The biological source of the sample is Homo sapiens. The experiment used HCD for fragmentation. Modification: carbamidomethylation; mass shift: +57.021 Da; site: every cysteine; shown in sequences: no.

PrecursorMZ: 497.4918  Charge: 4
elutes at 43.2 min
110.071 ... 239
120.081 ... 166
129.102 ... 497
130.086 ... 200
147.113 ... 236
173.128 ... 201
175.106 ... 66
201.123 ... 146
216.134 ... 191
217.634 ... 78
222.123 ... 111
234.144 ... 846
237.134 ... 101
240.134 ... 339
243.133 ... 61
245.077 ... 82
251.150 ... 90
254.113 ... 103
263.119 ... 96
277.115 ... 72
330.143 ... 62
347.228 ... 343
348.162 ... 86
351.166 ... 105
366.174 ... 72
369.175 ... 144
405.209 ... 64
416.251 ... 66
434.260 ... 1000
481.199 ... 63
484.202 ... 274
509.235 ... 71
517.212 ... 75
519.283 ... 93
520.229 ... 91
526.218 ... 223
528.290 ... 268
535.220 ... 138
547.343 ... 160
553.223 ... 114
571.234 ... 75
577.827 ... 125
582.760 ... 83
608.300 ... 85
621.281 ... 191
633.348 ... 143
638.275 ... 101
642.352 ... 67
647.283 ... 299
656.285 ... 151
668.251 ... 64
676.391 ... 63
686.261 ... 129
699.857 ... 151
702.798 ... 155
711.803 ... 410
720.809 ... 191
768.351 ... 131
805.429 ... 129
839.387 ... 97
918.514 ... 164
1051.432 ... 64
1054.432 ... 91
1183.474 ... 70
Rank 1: EKEDSDEVHLEELSLSK (0.99)
Mods: none | Calculated mass: 1985.9429 Da | Bond coverage: 11 of 16 | Protein match: Lymphocyte-specific protein 1 (LSP1, P33241) | Species: Homo sapiens
Ions assigned:
mz,ion
110.071,imm(H)
129.102,y1-H2O
130.086,y1-NH3
147.113,y1
173.128,internal LS-CO
201.123,internal LS
216.134,y2-H2O
217.634,y4 2+
234.144,y2
237.134,internal VH
240.134,b2-H2O
243.133,internal LE
245.077,internal ED
251.150,internal HL
347.228,y3
366.174,internal EVH
369.175,b3-H2O
416.251,y4-H2O
434.260,y4
484.202,b4-H2O
509.235,internal HLEE
519.283,y9-H2O 2+
526.218,b9-H2O 2+
528.290,y9 2+
535.220,b9 2+
547.343,y5
571.234,b5-H2O
577.827,y10 2+
582.760,b10-H2O 2+
647.283,b11-H2O 2+
656.285,b11 2+
676.391,y6
686.261,b6-H2O
699.857,y12 2+
711.803,b12-H2O 2+
720.809,b12 2+
768.351,b13-H2O 2+
805.429,y7
918.514,y8
1051.432,b9-H2O